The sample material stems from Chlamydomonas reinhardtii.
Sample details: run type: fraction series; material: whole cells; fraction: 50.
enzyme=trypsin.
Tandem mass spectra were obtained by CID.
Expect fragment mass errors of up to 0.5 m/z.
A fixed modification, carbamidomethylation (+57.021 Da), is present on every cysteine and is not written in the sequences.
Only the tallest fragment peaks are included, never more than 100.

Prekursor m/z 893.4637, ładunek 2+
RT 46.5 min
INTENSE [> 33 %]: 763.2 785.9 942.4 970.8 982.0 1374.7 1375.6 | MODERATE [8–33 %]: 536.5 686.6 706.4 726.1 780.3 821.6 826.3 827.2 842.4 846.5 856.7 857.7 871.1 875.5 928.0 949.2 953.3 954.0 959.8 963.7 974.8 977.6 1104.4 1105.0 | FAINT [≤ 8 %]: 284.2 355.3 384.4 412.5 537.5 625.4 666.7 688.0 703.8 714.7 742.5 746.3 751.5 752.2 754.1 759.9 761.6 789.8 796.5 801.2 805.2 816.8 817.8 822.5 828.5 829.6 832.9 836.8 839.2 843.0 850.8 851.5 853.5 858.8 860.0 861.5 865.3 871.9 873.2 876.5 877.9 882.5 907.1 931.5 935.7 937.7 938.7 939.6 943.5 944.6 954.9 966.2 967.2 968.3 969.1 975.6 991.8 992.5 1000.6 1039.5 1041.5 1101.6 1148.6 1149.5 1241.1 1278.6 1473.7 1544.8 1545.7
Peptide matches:
1. KIAVPEGFSYELYNR, 0.90
Formula: C83H124N20O24 | Calculated monoisotopic mass: 1784.9097 Da | Mass error: +1.7 ppm | Organism: Chlamydomonas reinhardtii | Neutral mass: 1784.913 Da
Labelled peaks: [(412.5, "b4"), (842.4, "b8"), (944.6, "y7"), (1148.6, "y9"), (1149.5, "y9 iso1"), (1374.7, "y11"), (1375.6, "y11 iso1"), (1473.7, "y12"), (1544.8, "y13"), (1545.7, "y13 iso1")]